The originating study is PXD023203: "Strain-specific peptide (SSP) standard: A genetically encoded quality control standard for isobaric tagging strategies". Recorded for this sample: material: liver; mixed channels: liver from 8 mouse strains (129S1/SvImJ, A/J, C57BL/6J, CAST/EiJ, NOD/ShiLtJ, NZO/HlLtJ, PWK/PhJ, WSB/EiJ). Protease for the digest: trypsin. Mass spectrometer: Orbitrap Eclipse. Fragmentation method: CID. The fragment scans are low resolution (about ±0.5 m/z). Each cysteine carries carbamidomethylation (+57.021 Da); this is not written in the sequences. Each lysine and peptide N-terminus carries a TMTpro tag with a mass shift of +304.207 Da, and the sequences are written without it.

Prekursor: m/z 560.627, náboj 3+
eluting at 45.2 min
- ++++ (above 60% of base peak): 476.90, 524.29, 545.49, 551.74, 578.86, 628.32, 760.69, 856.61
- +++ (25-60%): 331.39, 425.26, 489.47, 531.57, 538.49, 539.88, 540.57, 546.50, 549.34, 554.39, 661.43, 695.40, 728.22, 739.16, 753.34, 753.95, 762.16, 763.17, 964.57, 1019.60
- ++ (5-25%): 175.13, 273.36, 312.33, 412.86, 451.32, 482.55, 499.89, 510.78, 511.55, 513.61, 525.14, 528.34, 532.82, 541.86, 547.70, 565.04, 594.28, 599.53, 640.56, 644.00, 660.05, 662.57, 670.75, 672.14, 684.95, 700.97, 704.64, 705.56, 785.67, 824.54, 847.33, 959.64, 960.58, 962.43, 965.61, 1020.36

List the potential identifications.
MYEGAYHVLHR 99%

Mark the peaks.
175.13 y1; 331.39 y5++; 412.86 y6++; 425.26 y3; 476.90 y8++; 524.29 y4; 525.14 y4 M+1; 578.86 b7++; 628.32 b8++; 661.43 y5; 662.57 y5 M+1; 684.95 b9++; 728.22 b3; 753.34 b10++; 824.54 y6; 1019.60 b6

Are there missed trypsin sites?
There are none.

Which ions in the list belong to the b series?
b3, b6, b7, b8, b9 and b10.